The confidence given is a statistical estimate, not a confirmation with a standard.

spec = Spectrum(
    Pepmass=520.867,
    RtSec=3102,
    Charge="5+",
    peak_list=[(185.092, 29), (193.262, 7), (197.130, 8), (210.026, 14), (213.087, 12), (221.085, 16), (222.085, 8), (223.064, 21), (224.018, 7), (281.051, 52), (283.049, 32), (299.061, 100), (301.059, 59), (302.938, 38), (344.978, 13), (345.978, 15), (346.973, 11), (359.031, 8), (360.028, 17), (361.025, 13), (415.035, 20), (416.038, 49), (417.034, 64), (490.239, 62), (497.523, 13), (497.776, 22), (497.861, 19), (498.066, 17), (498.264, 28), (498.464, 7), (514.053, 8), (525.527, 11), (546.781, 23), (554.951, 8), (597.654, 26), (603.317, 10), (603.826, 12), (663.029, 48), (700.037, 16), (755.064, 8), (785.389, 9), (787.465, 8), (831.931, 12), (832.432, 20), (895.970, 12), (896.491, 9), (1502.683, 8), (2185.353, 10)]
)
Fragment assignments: a(2) = 185.092, b(2) = 213.087, y(7)++ = 490.239, y(21)^5 = 497.861, y(21)^5 13C = 498.066, y(21)^5 13C2 = 498.264, y(21)^5 13C3 = 498.464, y(8)++ = 546.781, y(13)+++ = 554.951, y(14)+++ = 597.654, y(9)++ = 603.317, y(16)+++ = 663.029, y(13)++ = 831.931, y(13)++ 13C = 832.432, y(14)++ = 895.970
Match: DPGNTEPVKAKEELIFHC(+57.02)GFRR
Conf.: 90%
Formula: C114H178N34O34S
Cleavages seen: 8 of 21
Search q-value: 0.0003
From protein: Pre-rRNA-processing protein TSR1 homolog (TSR1, Q2NL82)
Organism: Homo sapiens
Residues whose order the peaks leave open: G3-E6, P7-V8, A10-E13, F16-R22

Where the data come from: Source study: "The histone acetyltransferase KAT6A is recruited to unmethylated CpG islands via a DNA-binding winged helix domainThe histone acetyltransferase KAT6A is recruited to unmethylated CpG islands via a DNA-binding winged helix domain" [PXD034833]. Material from Homo sapiens was analysed. Affinity purification–mass spectrometry to identify interaction partners of the histone acetyltransferase KAT6A. FLAG-HA-tagged wild-type KAT6A, a winged helix WH1 KQ-AA DNA-binding mutant and a FLAG-HA-GFP control were stably expressed in HEK293 cells and immunoprecipitated, in biological triplicates. Sample conditions: strain: HEK293; material: cells; extract: FLAG immunoprecipitation. Protease used: trypsin. Fragment spectra were generated by HCD and measured on Q Exactive HF.